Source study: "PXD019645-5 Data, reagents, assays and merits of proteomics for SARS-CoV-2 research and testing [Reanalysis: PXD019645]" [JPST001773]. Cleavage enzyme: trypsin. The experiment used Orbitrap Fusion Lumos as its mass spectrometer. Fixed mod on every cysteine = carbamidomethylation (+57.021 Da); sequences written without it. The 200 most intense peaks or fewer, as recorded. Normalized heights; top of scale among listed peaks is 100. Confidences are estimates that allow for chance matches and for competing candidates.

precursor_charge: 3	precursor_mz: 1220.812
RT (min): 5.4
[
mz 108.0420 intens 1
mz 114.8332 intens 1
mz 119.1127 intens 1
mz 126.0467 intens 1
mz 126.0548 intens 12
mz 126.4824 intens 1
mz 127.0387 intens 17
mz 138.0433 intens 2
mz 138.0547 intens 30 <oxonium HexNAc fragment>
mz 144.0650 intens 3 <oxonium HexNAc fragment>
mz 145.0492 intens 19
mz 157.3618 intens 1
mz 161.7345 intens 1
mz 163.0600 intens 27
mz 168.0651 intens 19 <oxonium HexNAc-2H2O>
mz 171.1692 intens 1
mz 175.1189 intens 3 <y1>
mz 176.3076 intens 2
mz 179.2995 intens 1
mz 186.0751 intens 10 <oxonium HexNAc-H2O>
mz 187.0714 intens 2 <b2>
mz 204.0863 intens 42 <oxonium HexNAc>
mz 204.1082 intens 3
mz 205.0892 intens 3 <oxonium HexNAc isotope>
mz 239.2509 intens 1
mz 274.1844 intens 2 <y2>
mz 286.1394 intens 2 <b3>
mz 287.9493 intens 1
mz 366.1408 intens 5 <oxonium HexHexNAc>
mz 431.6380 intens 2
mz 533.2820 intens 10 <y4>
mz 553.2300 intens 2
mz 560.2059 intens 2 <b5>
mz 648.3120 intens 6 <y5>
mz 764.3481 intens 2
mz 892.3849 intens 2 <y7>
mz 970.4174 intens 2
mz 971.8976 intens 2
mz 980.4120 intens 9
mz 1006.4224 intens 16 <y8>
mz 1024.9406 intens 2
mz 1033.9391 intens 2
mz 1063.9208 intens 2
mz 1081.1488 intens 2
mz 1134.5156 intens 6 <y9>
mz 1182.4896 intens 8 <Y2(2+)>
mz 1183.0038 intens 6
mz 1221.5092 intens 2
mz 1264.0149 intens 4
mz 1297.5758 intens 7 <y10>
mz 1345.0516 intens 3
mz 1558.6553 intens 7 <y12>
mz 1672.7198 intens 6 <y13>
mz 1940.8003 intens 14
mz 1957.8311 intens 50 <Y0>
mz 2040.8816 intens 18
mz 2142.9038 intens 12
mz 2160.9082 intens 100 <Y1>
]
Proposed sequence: DAVN[+1702.5813]CTYKNEDDCVVR
Confidence in the match: 90%
Modified residues: an N-glycan of composition HexNAc2Hex8 on N4 | Chemical formula: C142H230N26O81S2 | Calculated monoisotopic mass: 3659.4119 Da | Share of listed intensity explained: 65% | Bond coverage: 12 of 15